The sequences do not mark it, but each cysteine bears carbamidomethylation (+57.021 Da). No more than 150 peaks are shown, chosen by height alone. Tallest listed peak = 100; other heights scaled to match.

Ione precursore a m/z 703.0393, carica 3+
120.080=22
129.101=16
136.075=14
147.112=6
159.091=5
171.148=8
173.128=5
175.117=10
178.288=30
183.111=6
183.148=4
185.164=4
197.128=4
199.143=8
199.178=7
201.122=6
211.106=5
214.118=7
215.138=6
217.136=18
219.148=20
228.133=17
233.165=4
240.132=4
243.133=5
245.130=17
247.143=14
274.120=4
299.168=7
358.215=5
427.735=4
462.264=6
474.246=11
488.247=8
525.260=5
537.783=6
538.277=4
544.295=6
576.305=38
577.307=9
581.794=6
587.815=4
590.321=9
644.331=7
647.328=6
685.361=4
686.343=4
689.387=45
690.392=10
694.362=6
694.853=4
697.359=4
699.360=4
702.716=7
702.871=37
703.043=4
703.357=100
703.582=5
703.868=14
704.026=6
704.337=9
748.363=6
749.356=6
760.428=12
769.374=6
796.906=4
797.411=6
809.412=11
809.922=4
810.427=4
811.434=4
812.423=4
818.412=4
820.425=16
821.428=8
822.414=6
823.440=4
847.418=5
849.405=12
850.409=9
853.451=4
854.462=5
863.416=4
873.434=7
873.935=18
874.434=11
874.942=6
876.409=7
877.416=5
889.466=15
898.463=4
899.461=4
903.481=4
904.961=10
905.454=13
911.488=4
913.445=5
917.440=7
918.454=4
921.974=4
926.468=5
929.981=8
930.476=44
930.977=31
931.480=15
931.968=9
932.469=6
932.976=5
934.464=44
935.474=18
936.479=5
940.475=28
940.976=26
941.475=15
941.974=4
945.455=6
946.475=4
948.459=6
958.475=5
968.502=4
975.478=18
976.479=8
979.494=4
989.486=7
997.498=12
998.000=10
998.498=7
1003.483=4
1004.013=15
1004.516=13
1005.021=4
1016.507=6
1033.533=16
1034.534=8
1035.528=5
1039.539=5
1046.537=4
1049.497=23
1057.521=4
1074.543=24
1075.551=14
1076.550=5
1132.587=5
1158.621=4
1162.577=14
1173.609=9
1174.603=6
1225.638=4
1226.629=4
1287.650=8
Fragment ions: 175.117 (y1 +R) | 462.264 (y4 +SLS) | 576.305 (y5 +N) | 689.387 (y6 +L) | 820.425 (y7 +M) | 934.464 (y8 +N) | 1033.533 (y9 +V) | 1132.587 (y10 +V) | 823.440 (y14++) | 904.961 (y15++ +Y) | 940.475 (y16++ +A) | 997.498 (y17++ +N) | 228.133 (b2 +LN) | 299.168 (b3 +A) | 876.409 (b7) | 975.478 (b8 +V) | 488.247 (b8++) | 1074.543 (b9 +V) | 537.783 (b9++) | 1173.609 (b10 +V) | 1287.650 (b11 +N) | 644.331 (b11++) | 917.440 (y8-NH3) | 1016.507 (y9-NH3) | 931.968 (y16-NH3++) | 211.106 (b2-NH3) | 1057.521 (b9-NH3) | 958.475 (b17-NH3++) | 697.359 (precursor-NH3+++) | 136.075 (imm. Y) | 577.307 (y5 isotope) | 690.392 (y6 isotope) | 821.428 (y7 isotope) | 877.416 (b7 isotope) | 932.469 (y16-NH3++ isotope) | 932.976 (y16-NH3++ 2nd isotope) | 935.474 (y8 isotope) | 936.479 (y8 2nd isotope) | 940.976 (y16++ isotope) | 941.475 (y16++ 2nd isotope) | 941.974 (y16++ 3rd isotope) | 976.479 (b8 isotope) | 998.000 (y17++ isotope) | 998.498 (y17++ 2nd isotope) | 1034.534 (y9 isotope) | 1035.528 (y9 2nd isotope) | 1075.551 (b9 isotope) | 1076.550 (b9 2nd isotope) | 1174.603 (b10 isotope)
Proposed sequence: LNAYEREVVVNMLNSLSR
Posterior probability: 0.99
Lower-ranked matches: none close
Modifications: none
Bond coverage: 13 of 17
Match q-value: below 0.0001
Protein: Sperm microtubule inner protein 6 (SPMIP6, Q2MH31)
Position in protein: 152-169
Measured neutral mass: 2106.096 Da

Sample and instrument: Organism(s): Mus musculus. The sample: material: chromatoid body from testis; genotype: control (Smg6 floxed, Ngn3-Cre negative); extract: DDX4 immunoprecipitation (chromatoid body isolation). Digestion protease: trypsin. Spectra were recorded on LTQ Orbitrap Elite using HCD fragmentation.